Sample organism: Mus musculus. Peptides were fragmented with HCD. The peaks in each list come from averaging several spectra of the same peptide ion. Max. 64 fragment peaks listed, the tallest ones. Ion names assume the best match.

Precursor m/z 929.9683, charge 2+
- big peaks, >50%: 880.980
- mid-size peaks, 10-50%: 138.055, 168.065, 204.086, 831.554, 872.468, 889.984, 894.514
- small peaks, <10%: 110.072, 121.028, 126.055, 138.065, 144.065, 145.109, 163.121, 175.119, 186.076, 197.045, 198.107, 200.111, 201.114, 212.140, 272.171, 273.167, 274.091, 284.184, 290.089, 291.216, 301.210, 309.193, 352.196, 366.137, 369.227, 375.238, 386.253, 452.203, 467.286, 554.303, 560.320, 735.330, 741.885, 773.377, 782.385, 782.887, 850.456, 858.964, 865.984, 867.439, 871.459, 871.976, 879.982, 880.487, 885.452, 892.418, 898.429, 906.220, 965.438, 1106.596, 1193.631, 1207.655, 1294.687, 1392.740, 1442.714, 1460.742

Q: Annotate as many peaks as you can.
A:
175.119 y1
272.171 y2
369.227 y3
554.303 y5
894.514 y8
1106.596 y10
1193.631 y11
1294.687 y12
301.210 b1
965.438 b7
352.196 y3-NH3
1460.742 y14-H3PO4
467.286 b3-H3PO4
735.330 b5-H2O
867.439 b7-H3PO4
1207.655 b10-H3PO4
1392.740 b12-H3PO4
880.980 precursor-H3PO4^2
145.109 intact tag

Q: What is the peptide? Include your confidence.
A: [+144.1021]-RPS[+79.9663]TSPDVLQGQPPR, 0.95

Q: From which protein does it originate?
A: Ubiquitin-conjugating enzyme E2 J1 (Ube2j1, Q9JJZ4), residues 264 to 278.

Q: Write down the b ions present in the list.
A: b1 and b7.

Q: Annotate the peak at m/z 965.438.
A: The m/z 965.438 peak is b7, meaning the first 7 residues (RPSTSPD), charge 1+.

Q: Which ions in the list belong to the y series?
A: y1, y2, y3, y5, y8, y10, y11 and y12.